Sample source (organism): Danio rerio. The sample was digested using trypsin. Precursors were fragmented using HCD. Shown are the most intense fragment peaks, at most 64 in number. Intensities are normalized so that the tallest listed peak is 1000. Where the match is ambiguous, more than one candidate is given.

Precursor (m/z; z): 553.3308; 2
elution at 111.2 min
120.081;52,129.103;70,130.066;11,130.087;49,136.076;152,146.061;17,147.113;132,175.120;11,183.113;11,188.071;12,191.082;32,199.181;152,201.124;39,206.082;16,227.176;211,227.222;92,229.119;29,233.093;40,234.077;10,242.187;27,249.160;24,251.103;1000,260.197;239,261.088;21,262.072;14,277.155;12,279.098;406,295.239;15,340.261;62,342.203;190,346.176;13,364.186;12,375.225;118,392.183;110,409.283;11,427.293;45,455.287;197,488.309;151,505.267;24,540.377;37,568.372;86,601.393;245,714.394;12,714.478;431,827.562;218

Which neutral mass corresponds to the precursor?
In daltons, 1104.647, from (m/z − 1.00728) × 2.

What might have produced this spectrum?
DYILLLDIK 0.99

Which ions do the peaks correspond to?
| m/z | ion |
|---|---|
| 129.103 | y1-H2O |
| 130.087 | y1-NH3 |
| 136.076 | imm Y |
| 147.113 | y1 |
| 199.181 | int(IL-CO) |
| 201.124 | int(LD-CO) |
| 227.176 | int(IL) |
| 229.119 | int(LD) |
| 242.187 | y2-H2O |
| 249.160 | int(YI-CO) |
| 251.103 | a2 |
| 260.197 | y2 |
| 261.088 | b2-H2O |
| 277.155 | int(YI) |
| 279.098 | b2 |
| 340.261 | int(ILL) |
| 342.203 | int(LLD) |
| 364.186 | a3 |
| 375.225 | y3 |
| 392.183 | b3 |
| 455.287 | int(LLLD) |
| 488.309 | y4 |
| 505.267 | b4 |
| 601.393 | y5 |
| 714.478 | y6 |
| 827.562 | y7 |

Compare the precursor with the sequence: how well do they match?
Computed m/z 553.3288, giving +3.6 ppm error.

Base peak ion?
The peak at m/z 251.103 comes from a2, that is, the first 2 residues (DY), charge 1+, minus CO.